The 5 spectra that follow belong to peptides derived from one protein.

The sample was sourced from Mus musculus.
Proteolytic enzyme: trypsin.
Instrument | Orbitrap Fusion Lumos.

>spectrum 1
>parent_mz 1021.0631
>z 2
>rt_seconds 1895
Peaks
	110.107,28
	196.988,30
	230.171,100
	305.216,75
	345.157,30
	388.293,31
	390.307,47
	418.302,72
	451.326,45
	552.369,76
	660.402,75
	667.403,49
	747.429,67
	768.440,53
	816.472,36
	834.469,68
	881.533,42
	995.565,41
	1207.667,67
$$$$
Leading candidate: (tmtpro)-LNQSSPDNLTDTK(tmtpro) - confident, 99%
Labelled peaks:
tag ion 305.216
a1 390.307
b1 418.302
y1 451.326
y2 552.369
b3 660.402
y3 667.403
b4 747.429
y4 768.440
b5-H2O 816.472
b5 834.469
y5 881.533
y6 995.565
y8 1207.667

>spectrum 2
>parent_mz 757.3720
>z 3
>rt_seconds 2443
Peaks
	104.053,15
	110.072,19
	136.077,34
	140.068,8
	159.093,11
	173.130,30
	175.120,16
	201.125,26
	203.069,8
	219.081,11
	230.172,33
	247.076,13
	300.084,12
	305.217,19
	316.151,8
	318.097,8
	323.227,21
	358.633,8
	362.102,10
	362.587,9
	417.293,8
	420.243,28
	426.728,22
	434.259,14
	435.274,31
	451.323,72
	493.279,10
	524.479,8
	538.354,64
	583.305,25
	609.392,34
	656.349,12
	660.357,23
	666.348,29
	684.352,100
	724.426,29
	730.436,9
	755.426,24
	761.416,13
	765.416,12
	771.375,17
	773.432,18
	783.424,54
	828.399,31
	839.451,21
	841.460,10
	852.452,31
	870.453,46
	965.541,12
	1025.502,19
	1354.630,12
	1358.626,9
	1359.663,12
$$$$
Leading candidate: (tmtpro)-DYTVSLDSDMDDASK(tmtpro) - confident, 99%
Labelled peaks:
imm. M 104.053
imm. Y 136.077
internal TV-CO 173.130
internal TV 201.125
internal DS 203.069
internal DM-CO 219.081
internal DM 247.076
internal DSD-H2O 300.084
tag ion 305.217
internal SLD 316.151
internal DSD 318.097
internal DMD 362.102
b1 420.243
y1 451.323
y2 538.354
b2 583.305
y3 609.392
a3 656.349
b3-H2O 666.348
b3 684.352
y4 724.426
a4 755.426
b4-H2O 765.416
b4 783.424
y5 839.451
b5-H2O 852.452
b5 870.453
b6-H2O 965.541

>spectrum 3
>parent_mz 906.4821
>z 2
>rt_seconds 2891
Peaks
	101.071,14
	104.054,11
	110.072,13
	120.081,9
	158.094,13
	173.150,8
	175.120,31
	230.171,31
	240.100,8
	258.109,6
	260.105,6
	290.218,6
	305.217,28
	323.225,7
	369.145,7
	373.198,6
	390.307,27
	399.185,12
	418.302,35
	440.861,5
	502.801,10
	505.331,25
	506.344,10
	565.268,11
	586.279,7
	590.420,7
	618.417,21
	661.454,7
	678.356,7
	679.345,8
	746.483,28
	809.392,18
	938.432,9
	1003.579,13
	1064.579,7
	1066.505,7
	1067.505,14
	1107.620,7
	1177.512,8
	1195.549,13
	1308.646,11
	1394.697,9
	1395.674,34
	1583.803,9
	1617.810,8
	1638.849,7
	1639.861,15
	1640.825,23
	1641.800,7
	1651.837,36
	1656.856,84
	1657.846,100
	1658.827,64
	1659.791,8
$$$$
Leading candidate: (tmtpro)-LSLQQEMLMQMR - confident, 99%
Labelled peaks:
imm. Q 101.071
imm. M 104.054
y1-NH3 158.094
y1 175.120
tag ion 305.217
a1 390.307
b1 418.302
b2 505.331
y4 565.268
a3 590.420
b3 618.417
y5 678.356
b4 746.483
y6 809.392
y7 938.432
b6 1003.579
y8 1066.505
y9-NH3 1177.512
y11 1394.697

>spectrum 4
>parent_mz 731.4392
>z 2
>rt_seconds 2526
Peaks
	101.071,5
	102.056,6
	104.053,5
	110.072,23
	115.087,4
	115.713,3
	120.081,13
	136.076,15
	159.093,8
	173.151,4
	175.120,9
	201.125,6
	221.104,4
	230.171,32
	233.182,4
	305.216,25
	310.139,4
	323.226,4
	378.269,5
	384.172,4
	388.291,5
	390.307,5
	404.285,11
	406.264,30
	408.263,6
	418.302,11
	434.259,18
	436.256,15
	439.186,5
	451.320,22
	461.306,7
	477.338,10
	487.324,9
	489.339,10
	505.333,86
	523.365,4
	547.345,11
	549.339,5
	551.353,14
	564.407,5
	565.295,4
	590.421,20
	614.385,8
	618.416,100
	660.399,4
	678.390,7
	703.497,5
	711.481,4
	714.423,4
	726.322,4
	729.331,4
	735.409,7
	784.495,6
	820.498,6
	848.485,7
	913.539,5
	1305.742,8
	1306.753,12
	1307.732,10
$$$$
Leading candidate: (tmtpro)-MIEGLYK(tmtpro) - confident, 99%
Labelled peaks:
imm. E 102.056
imm. M 104.053
imm. Y 136.076
tag ion 305.216
a1 408.263
b1 436.256
y1 451.320
b2 549.339
y2 614.385
b3 678.390
b4 735.409
y4 784.495
a5 820.498
b5 848.485
y5 913.539

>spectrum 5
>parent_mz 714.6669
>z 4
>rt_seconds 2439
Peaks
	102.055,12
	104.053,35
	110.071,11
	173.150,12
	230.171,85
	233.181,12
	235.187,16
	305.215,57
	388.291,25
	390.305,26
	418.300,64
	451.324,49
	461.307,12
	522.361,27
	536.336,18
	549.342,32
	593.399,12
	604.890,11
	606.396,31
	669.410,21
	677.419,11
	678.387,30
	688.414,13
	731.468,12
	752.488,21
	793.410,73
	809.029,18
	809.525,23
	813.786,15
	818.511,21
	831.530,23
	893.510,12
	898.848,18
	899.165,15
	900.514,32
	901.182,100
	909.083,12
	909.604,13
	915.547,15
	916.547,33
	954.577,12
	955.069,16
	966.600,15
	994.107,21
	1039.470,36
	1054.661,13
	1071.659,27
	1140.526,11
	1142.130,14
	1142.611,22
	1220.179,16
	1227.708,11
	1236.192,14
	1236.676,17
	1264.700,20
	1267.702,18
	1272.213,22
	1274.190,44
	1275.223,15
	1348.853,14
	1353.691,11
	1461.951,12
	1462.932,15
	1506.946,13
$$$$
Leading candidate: (tmtpro)-LMEDMDTVIK(tmtpro)PRPQAAK(tmtpro) - confident, 99%
Labelled peaks:
imm. E 102.055
imm. M 104.053
tag ion 305.215
a1 390.305
b1 418.300
y1 451.324
y2 522.361
y7++ 536.336
b2 549.342
y3 593.399
y11+++ 606.396
b3 678.387
y13+++ 688.414
y8++ 752.488
b4 793.410
y9++ 809.029
y9++ iso1 809.525
y5 818.511
y11++ 909.083
y12++ 966.600
b6 1039.470
y7 1071.659
b7 1140.526

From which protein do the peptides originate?
Calmodulin-regulated spectrin-associated protein 2 (Camsap2, Q8C1B1).

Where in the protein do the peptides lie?
LNQSSPDNLTDTK (569-581), DYTVSLDSDMDDASK (616-630), LSLQQEMLMQMR (886-897), LMEDMDTVIKPRPQAAK (1216-1232), MIEGLYK (1409-1415).

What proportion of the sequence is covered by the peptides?
Covered: 64 of 1461 residues = 4%.